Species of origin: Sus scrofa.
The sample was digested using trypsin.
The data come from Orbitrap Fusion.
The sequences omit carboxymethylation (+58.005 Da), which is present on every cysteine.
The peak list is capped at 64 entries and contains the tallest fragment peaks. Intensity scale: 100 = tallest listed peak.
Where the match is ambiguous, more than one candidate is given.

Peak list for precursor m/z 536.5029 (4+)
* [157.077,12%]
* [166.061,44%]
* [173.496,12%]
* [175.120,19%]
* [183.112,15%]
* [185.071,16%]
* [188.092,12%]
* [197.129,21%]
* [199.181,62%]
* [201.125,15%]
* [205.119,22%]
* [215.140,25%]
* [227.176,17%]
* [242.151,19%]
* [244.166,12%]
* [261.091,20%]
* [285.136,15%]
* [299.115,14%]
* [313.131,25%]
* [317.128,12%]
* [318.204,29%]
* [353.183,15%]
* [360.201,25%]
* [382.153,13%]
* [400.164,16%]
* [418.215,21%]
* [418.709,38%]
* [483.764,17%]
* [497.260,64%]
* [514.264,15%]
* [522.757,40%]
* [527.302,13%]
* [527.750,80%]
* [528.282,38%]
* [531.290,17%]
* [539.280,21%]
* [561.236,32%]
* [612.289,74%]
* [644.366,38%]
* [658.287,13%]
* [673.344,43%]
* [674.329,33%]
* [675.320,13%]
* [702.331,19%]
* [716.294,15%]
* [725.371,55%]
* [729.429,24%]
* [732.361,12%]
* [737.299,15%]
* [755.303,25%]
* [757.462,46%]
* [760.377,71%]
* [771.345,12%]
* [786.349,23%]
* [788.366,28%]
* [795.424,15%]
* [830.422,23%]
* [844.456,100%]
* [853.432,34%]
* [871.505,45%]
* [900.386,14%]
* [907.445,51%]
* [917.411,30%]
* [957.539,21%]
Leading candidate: KMEGDLNEMEIQLN(deam)HANR 99%
Formula: C87H143N27O32S2
Monoisotopic mass: 2141.9834 Da
Explained intensity: 28%
Cleavages seen: 11 of 17
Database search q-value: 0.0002
Measured neutral mass: 2141.982 Da
Order not shown by the fragments: K1-D5, M9-E10, A16-N17
Annotation: y(1) 175.120, y(3) 360.201, y(7)-17^2 418.709, y(8)^2 483.764, y(4) 497.260, y(9)-18^2 539.280, b(5) 561.236, y(5) 612.289, b(6) 674.329, y(6) 725.371, b(7)-17 771.345, b(7) 788.366, y(7) 853.432, b(8)-17 900.386, b(8) 917.411